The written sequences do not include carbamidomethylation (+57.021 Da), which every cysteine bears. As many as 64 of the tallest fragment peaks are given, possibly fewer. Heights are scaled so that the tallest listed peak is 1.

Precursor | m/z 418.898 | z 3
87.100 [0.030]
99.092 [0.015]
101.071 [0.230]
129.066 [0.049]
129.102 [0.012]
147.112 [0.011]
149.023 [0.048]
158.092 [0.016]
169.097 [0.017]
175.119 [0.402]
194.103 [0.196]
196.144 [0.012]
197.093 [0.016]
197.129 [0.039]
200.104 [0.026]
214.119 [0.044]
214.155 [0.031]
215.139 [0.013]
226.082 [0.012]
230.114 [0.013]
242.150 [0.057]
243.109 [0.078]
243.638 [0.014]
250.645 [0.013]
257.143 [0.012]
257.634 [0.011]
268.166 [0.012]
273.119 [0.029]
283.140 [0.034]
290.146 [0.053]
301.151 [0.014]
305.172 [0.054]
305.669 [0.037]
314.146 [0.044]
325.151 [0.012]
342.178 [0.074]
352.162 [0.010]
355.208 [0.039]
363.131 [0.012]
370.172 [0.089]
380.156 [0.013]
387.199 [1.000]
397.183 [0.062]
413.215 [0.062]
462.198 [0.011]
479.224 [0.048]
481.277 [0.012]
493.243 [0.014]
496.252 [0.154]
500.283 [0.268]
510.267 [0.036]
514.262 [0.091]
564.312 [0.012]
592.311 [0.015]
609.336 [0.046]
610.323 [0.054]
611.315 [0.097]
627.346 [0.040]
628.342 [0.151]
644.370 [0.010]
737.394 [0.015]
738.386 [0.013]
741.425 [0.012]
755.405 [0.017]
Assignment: VNQATLQIPDR, probability 0.99
Mods: none
Molecular formula: C53H91N17O18
Matched intensity: 85%
Backbone bonds with an ion: 9 of 10
Protein match: Slr0552 protein (slr0552, Q55514)
Residues: 173-183
Organism: Synechocystis sp.
Measured neutral mass: 1253.672 Da
Peaks accounted for: 101.071 (imm. Q), 158.092 (y1-NH3+), 175.119 (y1+), 194.103 (y3++), 197.093 (b2-NH3+), 197.129 (int TL-H2O), 200.104 (int QA), 214.119 (b2+), 214.155 (int LQ-CO), 215.139 (int TL), 242.150 (int LQ), 243.109 (int NQ), 250.645 (y4++), 273.119 (y2-NH3+), 283.140 (int QAT-H2O), 290.146 (y2+), 301.151 (int QAT), 305.669 (y5-H2O++), 314.146 (int NQA), 325.151 (b3-NH3+), 342.178 (b3+), 370.172 (y3-NH3+), 387.199 (y3+), 413.215 (b4+), 496.252 (b5-H2O+), 500.283 (y4+), 514.262 (b5+), 609.336 (b6-H2O+), 610.323 (b6-NH3+), 611.315 (y5-NH3+), 627.346 (b6+), 628.342 (y5+), 737.394 (b7-H2O+), 738.386 (b7-NH3+), 741.425 (y6+), 755.405 (b7+)

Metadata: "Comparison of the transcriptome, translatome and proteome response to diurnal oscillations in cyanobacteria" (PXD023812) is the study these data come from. Taxonomy: Synechocystis sp. PCC 6803 substr. GT-I. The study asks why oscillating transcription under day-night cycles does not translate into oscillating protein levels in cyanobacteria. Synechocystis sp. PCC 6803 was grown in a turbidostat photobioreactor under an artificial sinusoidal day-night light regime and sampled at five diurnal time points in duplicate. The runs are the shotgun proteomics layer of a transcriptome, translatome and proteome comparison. Sample details: strain: PCC 6803 substrain GT-I; material: cells; medium: BG-11; setting: turbidostat photobioreactor, artificial day-night light regime, 7% CO2. Proteolytic enzyme: trypsin. Spectra were acquired by HCD fragmentation; the instrument was Q Exactive HF.